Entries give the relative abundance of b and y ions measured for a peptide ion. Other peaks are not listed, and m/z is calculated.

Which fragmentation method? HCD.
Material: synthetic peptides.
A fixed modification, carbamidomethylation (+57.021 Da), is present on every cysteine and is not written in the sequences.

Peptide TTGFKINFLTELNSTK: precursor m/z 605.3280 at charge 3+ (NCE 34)
147.113,7 "y1"
203.103,36 "b2"
248.160,9 "y2"
260.124,2 "b3"
335.193,15 "y3"
396.709,2 "y7(2+)"
407.193,3 "b4"
449.235,24 "y4"
455.245,2 "b8(2+)"
535.287,3 "b5"
562.320,36 "y5"
648.372,5 "b6"
691.362,31 "y6"
704.396,7 "y12(2+)"
762.414,18 "b7"
777.930,2 "y13(2+)"
792.410,100 "y7"
806.441,10 "y14(2+)"
856.965,4 "y15(2+)"
905.494,20 "y8"
909.483,33 "b8"
1022.567,3 "b9"
1052.562,8 "y9"
1166.605,16 "y10"
1279.689,9 "y11"

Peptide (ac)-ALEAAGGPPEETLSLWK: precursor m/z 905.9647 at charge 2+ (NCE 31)
147.113,14 "y1"
227.139,42 "b2"
333.192,21 "y2"
356.182,100 "b3"
427.219,98 "b4"
446.276,8 "y3"
498.256,28 "b5"
533.308,13 "y4"
555.277,13 "b6"
600.319,24 "y10(2+)"
612.299,5 "b7"
646.392,4 "y5"
728.378,3 "y14(2+)"
747.440,7 "y6"
849.441,6 "y16(2+)"
876.483,7 "y7"
1102.578,9 "y9"
1199.631,58 "y10"
1256.652,26 "y11"
1313.674,40 "y12"
1384.711,15 "y13"
1455.748,6 "y14"

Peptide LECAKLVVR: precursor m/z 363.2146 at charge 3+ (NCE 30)
175.119,37 "y1"
243.134,7 "b2"
274.187,29 "y2"
307.721,9 "y5(2+)"
343.240,7 "y6(2+)"
373.256,67 "y3"
403.165,5 "b3"
423.255,50 "y7(2+)"
486.340,100 "y4"
487.776,29 "y8(2+)"
602.297,3 "b5"
614.435,52 "y5"
685.472,54 "y6"
845.503,4 "y7"

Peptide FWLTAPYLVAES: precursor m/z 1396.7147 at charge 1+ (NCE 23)
334.155,4 "b2"
405.198,2 "y4"
447.239,4 "b3"
518.282,2 "y5"
548.287,2 "b4"
619.324,15 "b5"
778.398,100 "y7"
849.435,16 "y8"
879.440,7 "b7"
950.483,7 "y9"
992.524,20 "b8"
1063.567,9 "y10"
1091.592,36 "b9"
1162.630,15 "b10"
1291.672,26 "b11"

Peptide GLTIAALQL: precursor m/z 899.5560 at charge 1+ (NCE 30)
260.160,48 "y2"
272.160,70 "b3"
456.282,48 "b5"
527.319,100 "b6"
640.403,39 "b7"
768.461,33 "b8"

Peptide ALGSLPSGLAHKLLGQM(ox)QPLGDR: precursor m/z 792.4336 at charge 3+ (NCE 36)
175.119,31 "y1"
185.128,43 "b2"
242.150,19 "b3"
290.146,4 "y2"
329.182,31 "b4"
347.167,10 "y3"
460.251,3 "y4"
557.304,37 "y5"
685.363,9 "y6"
686.374,7 "y12(2+)"
754.904,8 "y13(2+)"
790.422,4 "y14(2+)"
832.398,4 "y7"
846.964,33 "y15(2+)"
875.475,6 "y16(2+)"
918.991,12 "y17(2+)"
958.525,9 "b19(2+)"
960.457,3 "y8"
967.517,100 "y18(2+)"
1017.478,22 "y9"
1024.059,3 "y19(2+)"
1043.578,3 "b21(2+)"
1067.576,14 "y20(2+)"
1096.086,8 "y21(2+)"
1130.562,15 "y10"
1243.646,19 "y11"
1371.741,11 "y12"
1508.800,5 "y13"

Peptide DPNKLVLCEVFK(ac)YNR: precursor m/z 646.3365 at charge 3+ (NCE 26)
175.119,3 "y1"
213.087,1 "b2"
289.162,8 "y2"
311.669,4 "y4(2+)"
385.203,22 "y5(2+)"
390.734,2 "b7(2+)"
434.737,6 "y6(2+)"
452.225,28 "y3"
455.225,4 "b4"
470.750,7 "b8(2+)"
535.271,20 "b9(2+)"
568.309,6 "b5"
579.274,6 "y8(2+)"
584.805,5 "b10(2+)"
622.331,36 "y4"
635.816,4 "y9(2+)"
667.377,20 "b6"
743.392,1 "b12(2+)"
769.399,100 "y5"
780.461,18 "b7"
862.961,3 "y13(2+)"
868.468,28 "y6"
940.492,5 "b8"
997.510,18 "y7"
1069.535,24 "b9"
1157.541,8 "y8"
1168.603,8 "b10"
1315.672,3 "b11"

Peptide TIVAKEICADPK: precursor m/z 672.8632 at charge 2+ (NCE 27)
147.113,2 "y1"
215.139,18 "b2"
244.166,100 "y2"
314.207,9 "b3"
359.193,1 "y3"
385.245,5 "b4"
480.745,2 "y8(2+)"
513.340,2 "b5"
516.263,5 "y9(2+)"
565.797,24 "y10(2+)"
590.260,4 "y5"
622.339,1 "y11(2+)"
642.382,6 "b6"
703.344,4 "y6"
755.466,6 "b7"
832.387,11 "y7"
915.497,2 "b8"
960.482,9 "y8"
986.534,2 "b9"
1031.519,14 "y9"
1101.561,63 "b10"
1130.587,11 "y10"

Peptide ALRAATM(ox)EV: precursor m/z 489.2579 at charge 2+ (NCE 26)
118.086,21 "y1"
185.128,4 "b2"
247.129,16 "y2"
292.679,2 "b6(2+)"
341.230,11 "b3"
366.197,33 "b7(2+)"
394.164,9 "y3"
412.267,5 "b4"
430.718,47 "b8(2+)"
483.304,31 "b5"
495.212,7 "y4"
584.352,43 "b6"
637.286,1 "y6"
731.387,100 "b7"
793.387,9 "y7"
860.429,71 "b8"

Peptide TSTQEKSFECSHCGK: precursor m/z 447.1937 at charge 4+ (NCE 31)
147.113,30 "y1"
189.087,80 "b2"
204.134,32 "y2"
251.116,17 "y4(2+)"
294.632,13 "y5(2+)"
342.137,4 "y8(3+)"
364.165,87 "y3"
374.647,32 "y6(2+)"
381.685,6 "b7(2+)"
439.168,21 "y7(2+)"
499.547,15 "y12(3+)"
501.224,49 "y4"
512.702,28 "y8(2+)"
533.229,100 "y13(3+)"
556.218,79 "y9(2+)"
562.240,83 "y14(3+)"
588.256,77 "y5"
620.266,59 "y10(2+)"
684.787,72 "y11(2+)"
748.286,69 "y6"
748.816,41 "y12(2+)"
799.340,8 "y13(2+)"
877.329,34 "y7"
1024.397,11 "y8"
1111.430,27 "y9"

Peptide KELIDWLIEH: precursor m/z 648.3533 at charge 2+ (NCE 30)
156.077,100 "y1"
258.145,13 "b2"
285.119,48 "y2"
300.174,3 "b5(2+)"
371.229,19 "b3"
398.203,26 "y3"
449.755,1 "b7(2+)"
484.313,16 "b4"
511.287,13 "y4"
599.340,20 "b5"
697.367,27 "y5"
785.419,12 "b6"
812.394,32 "y6"
898.503,22 "b7"
925.478,20 "y7"
1011.587,19 "b8"
1038.562,32 "y8"
1140.630,24 "b9"
1167.604,19 "y9"

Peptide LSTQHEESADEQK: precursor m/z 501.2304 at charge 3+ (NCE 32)
147.113,17 "y1"
201.123,12 "b2"
275.171,12 "y2"
404.214,10 "y3"
519.241,10 "y4"
536.731,49 "y9(2+)"
590.278,7 "y5"
600.760,5 "y10(2+)"
651.284,31 "y11(2+)"
677.310,30 "y6"
694.800,100 "y12(2+)"
806.353,16 "y7"
935.395,24 "y8"
1072.454,23 "y9"

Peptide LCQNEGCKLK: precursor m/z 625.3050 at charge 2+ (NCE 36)
147.113,53 "y1"
260.197,35 "y2"
274.122,63 "b2"
568.763,58 "y9(2+)"
605.344,77 "y5"
734.387,38 "y6"
848.429,100 "y7"
976.488,64 "y8"

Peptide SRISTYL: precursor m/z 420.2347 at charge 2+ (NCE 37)
132.102,86 "y1"
244.140,18 "b2"
295.165,13 "y2"
357.224,8 "b3"
444.257,20 "b4"
545.304,100 "b5"
708.367,48 "b6"